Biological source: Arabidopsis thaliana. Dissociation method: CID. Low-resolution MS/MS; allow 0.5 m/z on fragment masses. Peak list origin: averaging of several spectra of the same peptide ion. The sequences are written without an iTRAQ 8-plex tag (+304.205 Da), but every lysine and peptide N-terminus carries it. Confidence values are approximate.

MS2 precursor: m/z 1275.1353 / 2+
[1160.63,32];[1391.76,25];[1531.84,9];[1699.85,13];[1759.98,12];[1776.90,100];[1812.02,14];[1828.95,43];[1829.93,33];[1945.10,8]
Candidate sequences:
- SDVDELNEAISALDGQNLEGR, probability 0.60
- none of these, probability 0.40
Ions assigned:
1699.85 y16
1828.95 y17
1776.90 b14
1812.02 y17-NH3
1531.84 b12-NH3
1759.98 b14-NH3
1945.10 b16-NH3
1829.93 y17 iso1